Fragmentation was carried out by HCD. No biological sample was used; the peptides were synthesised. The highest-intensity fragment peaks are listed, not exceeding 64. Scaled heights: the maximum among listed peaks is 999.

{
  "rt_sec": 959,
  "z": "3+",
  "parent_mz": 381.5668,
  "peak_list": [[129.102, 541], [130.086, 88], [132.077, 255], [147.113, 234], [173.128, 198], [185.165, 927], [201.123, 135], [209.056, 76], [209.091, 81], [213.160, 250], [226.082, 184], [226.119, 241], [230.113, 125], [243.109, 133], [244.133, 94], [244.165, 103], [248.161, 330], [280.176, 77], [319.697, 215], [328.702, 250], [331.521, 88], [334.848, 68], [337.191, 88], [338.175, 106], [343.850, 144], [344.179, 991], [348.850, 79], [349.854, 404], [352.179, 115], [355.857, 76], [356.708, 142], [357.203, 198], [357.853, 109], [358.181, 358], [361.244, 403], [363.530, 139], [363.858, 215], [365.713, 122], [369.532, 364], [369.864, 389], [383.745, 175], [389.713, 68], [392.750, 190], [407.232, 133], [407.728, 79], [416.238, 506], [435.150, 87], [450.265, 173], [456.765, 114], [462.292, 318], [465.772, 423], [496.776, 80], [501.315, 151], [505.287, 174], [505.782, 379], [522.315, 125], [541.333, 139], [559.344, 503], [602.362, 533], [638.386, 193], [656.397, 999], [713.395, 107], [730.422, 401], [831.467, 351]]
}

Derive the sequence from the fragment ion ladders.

The precursor at m/z 381.5668, charge 3+, has a neutral mass of 1141.679 Da.

Start at 19.018 (water plus a proton) and follow the y series from the C-terminus:
y1 147.113: +128.095 = K
y2 244.165: +97.052 = P
y4 501.315: +257.150 = a gap that could be E + K, or R + T
y5 602.362: +101.047 = T
y6 730.422: +128.060 = Q
y7 831.467: +101.045 = T
Gap from the last y ion to MH+: 311.22 = an open gap

Take a proton (1.007) as the start and read the b series from the N-terminus:
b2 213.160: +212.153 = a gap that could be L/I + V
b(n) 541.333: +328.173 = an open gap

The complement of y 831.467 lies 99.07 from b 213.160: V

The steps fix (212.153 Da)VTQT(257.150 Da)PK, where a mass stands for residues that they leave open.

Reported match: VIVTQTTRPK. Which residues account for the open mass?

The gap of 212.153 is VI, calculated 212.152.
The gap of 257.150 is TR, calculated 257.149.
The whole peptide comes to 1141.682 Da, against 1141.679 measured.

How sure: 99%
Annotated peaks: 147.113 y1 +K | 244.165 y2 +P | 501.315 y4 +TR | 602.362 y5 +T | 730.422 y6 +Q | 365.713 y6 2+ | 831.467 y7 +T | 416.238 y7 2+ | 465.772 y8 2+ +V | 522.315 y9 2+ +I | 213.160 b2 +VI | 541.333 b5 +VTQ | 450.265 b8 2+ +TTR | 129.102 y1-H2O | 130.086 y1-NH3 | 713.395 y6-NH3 | 356.708 y6-H2O 2+ | 357.203 y6-NH3 2+ | 407.232 y7-H2O 2+ | 407.728 y7-NH3 2+ | 456.765 y8-H2O 2+ | 185.165 a2